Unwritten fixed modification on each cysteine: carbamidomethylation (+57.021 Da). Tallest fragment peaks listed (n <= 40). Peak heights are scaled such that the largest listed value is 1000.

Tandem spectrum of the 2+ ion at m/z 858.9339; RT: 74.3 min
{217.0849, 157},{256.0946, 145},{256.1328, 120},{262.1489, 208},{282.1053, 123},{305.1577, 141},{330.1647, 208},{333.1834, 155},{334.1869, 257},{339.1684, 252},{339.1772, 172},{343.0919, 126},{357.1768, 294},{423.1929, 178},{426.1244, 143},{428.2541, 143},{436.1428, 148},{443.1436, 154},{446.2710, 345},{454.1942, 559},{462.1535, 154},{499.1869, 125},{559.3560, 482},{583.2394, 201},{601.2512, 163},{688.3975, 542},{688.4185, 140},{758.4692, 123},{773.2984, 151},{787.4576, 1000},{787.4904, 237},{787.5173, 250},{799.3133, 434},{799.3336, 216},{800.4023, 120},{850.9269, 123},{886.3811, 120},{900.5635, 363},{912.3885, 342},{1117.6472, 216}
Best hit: (+27.99)-GLGTDEDTLVEILASR
Probability correct: 90%
Next best: none
Mods: formylation on the N-terminus | Molecular formula: C72H121N19O29 | Precursor error: -2.6 ppm | Matched intensity: 61% | Bonds covered: 10 of 15 | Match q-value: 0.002 | Precursor neutral mass: 1715.853 Da | Residues the ladder does not order: G1-G3, D5-E6, D7-T8, S15-R16
Annotated peaks: 787.4576 (y7), 454.1942 (b5-H2O), 688.3975 (y6), 559.3560 (y5), 799.3133 (b8-H2O), 900.5635 (y8), 446.2710 (y4), 912.3885 (b9-H2O), 357.1768 (b4), 339.1684 (b4-H2O), 262.1489 (y2), 330.1647 (int. DTL), 583.2394 (b6-H2O), 601.2512 (b6), 333.1834 (y3), 428.2541 (y4-H2O), 256.1328 (b3)

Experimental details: Protein cleavage by trypsin. Measurements were performed with timsTOF Pro as the instrument.